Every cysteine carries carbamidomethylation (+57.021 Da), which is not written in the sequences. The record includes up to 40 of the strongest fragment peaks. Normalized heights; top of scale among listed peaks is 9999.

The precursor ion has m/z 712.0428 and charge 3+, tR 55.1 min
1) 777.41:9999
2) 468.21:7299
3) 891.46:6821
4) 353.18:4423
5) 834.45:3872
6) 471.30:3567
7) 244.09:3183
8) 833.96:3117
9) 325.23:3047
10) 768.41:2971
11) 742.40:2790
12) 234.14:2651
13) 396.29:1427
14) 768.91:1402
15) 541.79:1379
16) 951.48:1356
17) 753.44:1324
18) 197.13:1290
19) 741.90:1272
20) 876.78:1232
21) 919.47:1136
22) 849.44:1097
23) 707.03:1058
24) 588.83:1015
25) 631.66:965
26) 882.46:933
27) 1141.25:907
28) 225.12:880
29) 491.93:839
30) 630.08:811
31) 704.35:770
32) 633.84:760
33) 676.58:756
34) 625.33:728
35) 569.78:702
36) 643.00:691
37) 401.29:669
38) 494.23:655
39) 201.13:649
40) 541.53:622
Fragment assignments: [(234.14, "y2 +SK"), (541.79, "y9++"), (741.90, "y13++"), (777.41, "y14++ +A"), (833.96, "y15++ +I"), (891.46, "y16++ +D"), (225.12, "b2 +[-17.0265]-QL"), (353.18, "b3 +Q"), (468.21, "b4 +D"), (768.41, "y14-H2O++"), (768.91, "y14-NH3++"), (882.46, "y16-H2O++"), (849.44, "b8-NH3"), (197.13, "a2"), (244.09, "int QD")]
Possible identities:
1. [-17.0265]-QLQDIATLADQRRAAHESK 0.90
Elemental formula: C89H148N30O31 | Calculated mass: 2133.0927 Da | Precursor error: +6.5 ppm | Backbone bonds with an ion: 7 of 18 | Protein match: Importin-7 (IPO7, O95373) | Protein positions: 991-1009 | Species: Homo sapiens | Order not fixed by the main ion series: Q1-L2, T7-D10, Q11-E17, S18-K19

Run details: Biological source: Homo sapiens. Recorded for this sample: strain: U2OS; extract: His10-SUMO-2 conjugate purification (denaturing). The proteins had been digested by trypsin. Fragmentation mode: HCD.